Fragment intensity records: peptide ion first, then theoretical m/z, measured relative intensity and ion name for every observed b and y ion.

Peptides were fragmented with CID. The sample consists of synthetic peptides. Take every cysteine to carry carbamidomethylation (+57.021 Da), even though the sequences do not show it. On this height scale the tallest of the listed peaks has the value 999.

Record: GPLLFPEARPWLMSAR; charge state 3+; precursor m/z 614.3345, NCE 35
175.119 : 1 y1
246.156 : 1 y2
268.166 : 46 b3
333.188 : 1 y3
381.250 : 65 b4
382.200 : 11 y6 2+
430.726 : 3 y7 2+
464.229 : 3 y4
491.279 : 12 b9 2+
508.777 : 9 y8 2+
528.318 : 184 b5
539.806 : 1 b10 2+
544.295 : 63 y9 2+
577.313 : 2 y5
608.816 : 3 y10 2+
625.371 : 3 b6
632.846 : 1 b11 2+
657.343 : 964 y11 2+
689.388 : 5 b12 2+
730.877 : 999 y12 2+
754.413 : 8 b7
763.392 : 1 y6
787.419 : 424 y13 2+
825.451 : 3 b8
843.961 : 137 y14 2+
860.445 : 16 y7
981.552 : 3 b9
1087.583 : 1 y9
1313.678 : 1 y11
1377.768 : 1 b12

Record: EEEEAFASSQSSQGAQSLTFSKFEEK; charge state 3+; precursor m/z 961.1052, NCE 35
276.155 : 1 y2
340.684 : 2 y5 2+
384.200 : 4 y6 2+
388.135 : 15 b3
405.198 : 5 y3
457.735 : 11 y7 2+
508.258 : 14 y8 2+
517.178 : 12 b4
552.266 : 52 y4
564.800 : 3 y9 2+
588.215 : 46 b5
608.316 : 28 y10 2+
672.346 : 21 y11 2+
680.361 : 8 y5
707.864 : 14 y12 2+
735.283 : 55 b6
736.375 : 101 y13 2+
767.393 : 20 y6
800.404 : 43 y14 2+
806.320 : 71 b7
843.920 : 110 y15 2+
887.436 : 218 y16 2+
893.352 : 39 b8
914.462 : 17 y7
951.466 : 100 y17 2+
980.384 : 9 b9
994.982 : 421 y18 2+
1015.509 : 17 y8
1038.498 : 889 y19 2+
1074.016 : 999 y20 2+
1108.443 : 20 b10
1128.594 : 7 y9
1147.550 : 755 y21 2+
1165.525 : 5 b22 2+
1183.069 : 309 y22 2+
1195.475 : 12 b11
1215.626 : 6 y10
1239.059 : 18 b23 2+
1247.590 : 113 y23 2+
1282.507 : 8 b12
1303.580 : 27 b24 2+
1312.112 : 108 y24 2+
1343.684 : 1 y11
1368.101 : 16 b25 2+
1410.566 : 8 b13
1467.587 : 1 b14
1471.743 : 4 y13
1538.624 : 4 b15
1599.801 : 2 y14
1666.683 : 3 b16
1753.715 : 1 b17
1866.799 : 1 b18
1967.846 : 1 b19

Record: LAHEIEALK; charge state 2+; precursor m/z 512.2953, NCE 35
147.113 : 6 y1
185.128 : 107 b2
226.119 : 1 b4 2+
260.197 : 8 y2
287.184 : 1 y5 2+
322.187 : 47 b3
331.234 : 37 y3
347.182 : 1 b6 2+
382.701 : 2 b7 2+
420.235 : 999 y7 2+
439.243 : 1 b8 2+
451.230 : 33 b4
455.753 : 168 y8 2+
460.277 : 37 y4
564.314 : 18 b5
573.361 : 72 y5
693.357 : 53 b6
702.403 : 139 y6
764.394 : 39 b7
839.462 : 64 y7
877.478 : 51 b8
910.499 : 13 y8

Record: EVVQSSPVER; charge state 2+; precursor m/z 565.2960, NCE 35
175.119 : 42 y1
229.118 : 139 b2
294.161 : 2 y5 2+
304.162 : 69 y2
328.187 : 100 b3
337.677 : 1 y6 2+
401.706 : 282 y7 2+
403.230 : 25 y3
451.241 : 586 y8 2+
456.245 : 102 b4
500.283 : 638 y4
543.277 : 125 b5
587.315 : 557 y5
630.309 : 50 b6
674.347 : 999 y6
727.362 : 3 b7
802.405 : 460 y7
826.430 : 8 b8
901.474 : 194 y8
955.473 : 19 b9
1000.542 : 1 y9

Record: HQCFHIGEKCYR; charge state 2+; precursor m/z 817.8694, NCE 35
266.125 : 222 b2
338.182 : 67 y2
412.187 : 4 b6 2+
426.155 : 54 b3
440.698 : 10 b7 2+
463.232 : 8 y7 2+
498.213 : 269 y3
505.219 : 3 b8 2+
569.267 : 4 b9 2+
573.224 : 233 b4
605.295 : 41 y9 2+
626.308 : 947 y4
649.282 : 6 b10 2+
685.311 : 362 y10 2+
710.283 : 475 b5
730.814 : 38 b11 2+
749.340 : 892 y11 2+
755.350 : 305 y5
812.372 : 999 y6
823.367 : 90 b6
880.388 : 105 b7
925.456 : 708 y7
1009.431 : 388 b8
1062.515 : 608 y8
1137.526 : 176 b9
1209.583 : 469 y9
1369.614 : 969 y10
1460.620 : 80 b11
1497.673 : 48 y11

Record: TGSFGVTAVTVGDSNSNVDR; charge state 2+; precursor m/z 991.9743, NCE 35
290.146 : 4 y2
389.214 : 13 y3
393.177 : 2 b4
450.198 : 11 b5
503.257 : 21 y4
549.267 : 35 b6
582.268 : 6 y11 2+
590.289 : 46 y5
650.314 : 24 b7
667.321 : 11 y13 2+
704.332 : 79 y6
717.845 : 8 y14 2+
721.352 : 89 b8
767.379 : 15 y15 2+
791.364 : 164 y7
795.890 : 24 y16 2+
820.420 : 173 b9
869.424 : 29 y17 2+
906.391 : 164 y8
912.940 : 27 y18 2+
921.468 : 90 b10
941.451 : 4 y19 2+
963.413 : 999 y9
1020.536 : 81 b11
1062.481 : 276 y10
1077.557 : 21 b12
1163.529 : 631 y11
1192.584 : 65 b13
1262.597 : 273 y12
1279.616 : 24 b14
1333.634 : 159 y13
1393.659 : 13 b15
1434.682 : 300 y14
1480.691 : 32 b16
1533.750 : 31 y15
1590.772 : 33 y16
1594.734 : 22 b17
1693.803 : 14 b18
1737.840 : 3 y17
1808.830 : 25 b19

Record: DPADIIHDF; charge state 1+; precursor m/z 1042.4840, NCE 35
399.151 : 27 b4
418.172 : 167 y3
512.235 : 78 b5
531.256 : 77 y4
625.319 : 131 b6
644.340 : 63 y5
759.367 : 75 y6
762.378 : 303 b7
830.404 : 75 y7
877.405 : 329 b8
927.457 : 999 y8

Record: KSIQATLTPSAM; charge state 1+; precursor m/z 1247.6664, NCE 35
405.180 : 36 y4
457.277 : 28 b4
506.228 : 31 y5
528.314 : 76 b5
619.312 : 10 y6
629.362 : 130 b6
720.360 : 21 y7
742.446 : 285 b7
791.397 : 120 y8
843.493 : 999 b8
919.455 : 25 y9
940.546 : 22 b9
1027.578 : 39 b10
1032.539 : 12 y10
1098.615 : 158 b11
1119.571 : 10 y11

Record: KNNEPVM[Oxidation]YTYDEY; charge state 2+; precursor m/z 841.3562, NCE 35
243.145 : 1 b2
311.124 : 29 y2
357.188 : 4 b3
415.197 : 3 b7 2+
426.151 : 55 y3
486.231 : 291 b4
547.253 : 29 b9 2+
583.283 : 6 b5
589.214 : 98 y4
628.784 : 35 b10 2+
682.352 : 245 b6
686.298 : 152 b11 2+
690.262 : 132 y5
750.819 : 999 b12 2+
829.387 : 204 b7
853.325 : 109 y6
992.451 : 254 b8
1000.360 : 179 y7
1093.498 : 254 b9
1099.429 : 13 y8
1196.482 : 416 y9
1256.562 : 254 b10
1325.524 : 16 y10
1371.589 : 182 b11
1439.567 : 16 y11
1500.631 : 23 b12
1553.610 : 8 y12

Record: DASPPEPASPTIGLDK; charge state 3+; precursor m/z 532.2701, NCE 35
187.071 : 105 b2
188.116 : 6 y3 2+
216.626 : 6 y4 2+
262.140 : 33 y2
273.168 : 12 y5 2+
274.103 : 238 b3
371.156 : 36 b4
372.219 : 150 y7 2+
375.224 : 23 y3
415.735 : 162 y8 2+
432.245 : 38 y4
451.253 : 27 y9 2+
468.209 : 28 b5
499.779 : 188 y10 2+
545.329 : 13 y5
564.301 : 14 y11 2+
597.251 : 49 b6
612.827 : 28 y12 2+
646.377 : 27 y6
661.354 : 999 y13 2+
694.304 : 11 b7
704.870 : 495 y14 2+
740.388 : 25 y15 2+
743.430 : 103 y7
765.341 : 24 b8
830.462 : 47 y8
852.373 : 19 b9
901.499 : 18 y9
949.426 : 1 b10
998.552 : 4 y10
1220.579 : 2 b13

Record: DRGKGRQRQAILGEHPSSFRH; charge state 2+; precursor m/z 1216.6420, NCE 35
457.252 : 3 b4
459.246 : 2 y3
514.273 : 8 b5
583.789 : 4 y10 2+
633.310 : 5 y5
640.331 : 12 y11 2+
670.374 : 15 b6
730.363 : 26 y6
798.433 : 8 b7
867.422 : 175 y7
900.490 : 6 b16 2+
944.006 : 30 b17 2+
954.534 : 27 b8
987.522 : 7 b18 2+
988.520 : 10 y17 2+
996.465 : 7 y8
1052.567 : 42 y18 2+
1053.486 : 10 y9
1061.057 : 135 b19 2+
1081.078 : 195 y19 2+
1082.593 : 80 b9
1139.107 : 791 b20 2+
1153.630 : 11 b10
1159.129 : 999 y20 2+
1166.570 : 35 y10
1266.714 : 4 b11
1279.654 : 2 y11
1350.691 : 17 y12
1379.798 : 1 b12
1436.819 : 47 b13
1478.750 : 23 y13
1565.862 : 41 b14
1634.851 : 31 y14
1702.921 : 10 b15
1762.910 : 8 y15
1799.974 : 21 b16
1887.006 : 12 b17
1919.011 : 2 y16
1976.032 : 9 y17

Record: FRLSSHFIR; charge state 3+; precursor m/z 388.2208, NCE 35
175.119 : 86 y1
209.134 : 1 b3 2+
218.139 : 16 y3 2+
252.650 : 9 b4 2+
286.669 : 306 y4 2+
288.203 : 264 y2
296.166 : 7 b5 2+
304.177 : 19 b2
330.185 : 39 y5 2+
364.696 : 312 b6 2+
373.701 : 23 y6 2+
417.261 : 17 b3
430.243 : 59 y7 2+
435.271 : 999 y3
438.230 : 104 b7 2+
494.772 : 24 b8 2+
504.293 : 75 b4
508.293 : 9 y8 2+
572.330 : 50 y4
591.325 : 315 b5
659.362 : 9 y5
728.384 : 60 b6
746.394 : 5 y6
859.478 : 2 y7
875.452 : 1 b7
988.536 : 1 b8

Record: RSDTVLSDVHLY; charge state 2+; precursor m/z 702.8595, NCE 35
244.140 : 2 b2
295.165 : 12 y2
336.687 : 7 b6 2+
359.167 : 35 b3
367.179 : 2 y6 2+
380.203 : 2 b7 2+
432.224 : 55 y3
437.717 : 7 b8 2+
460.215 : 8 b4
473.256 : 11 y8 2+
487.251 : 13 b9 2+
531.293 : 151 y4
555.781 : 999 b10 2+
559.283 : 27 b5
581.293 : 11 y10 2+
612.323 : 664 b11 2+
646.320 : 15 y5
672.367 : 46 b6
733.352 : 17 y6
759.400 : 13 b7
846.436 : 18 y7
874.427 : 380 b8
945.504 : 10 y8
973.495 : 312 b9
1046.552 : 25 y9
1110.554 : 51 b10
1161.579 : 7 y10
1223.638 : 27 b11
1248.611 : 2 y11

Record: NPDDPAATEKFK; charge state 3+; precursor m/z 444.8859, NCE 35
147.113 : 22 y1
147.594 : 22 y2 2+
212.103 : 129 b2
276.163 : 30 y4 2+
294.181 : 58 y2
326.687 : 319 y5 2+
327.130 : 319 b3
362.205 : 215 y6 2+
397.724 : 271 y7 2+
422.276 : 81 y3
442.157 : 2 b4
446.250 : 36 y8 2+
503.764 : 253 y9 2+
520.238 : 13 b10 2+
539.210 : 48 b5
551.319 : 90 y4
561.277 : 881 y10 2+
593.772 : 42 b11 2+
609.804 : 999 y11 2+
610.247 : 999 b6
652.366 : 147 y5
681.284 : 52 b7
723.404 : 161 y6
782.332 : 6 b8
794.441 : 37 y7
891.493 : 10 y8
911.374 : 11 b9
1006.520 : 2 y9
1039.469 : 3 b10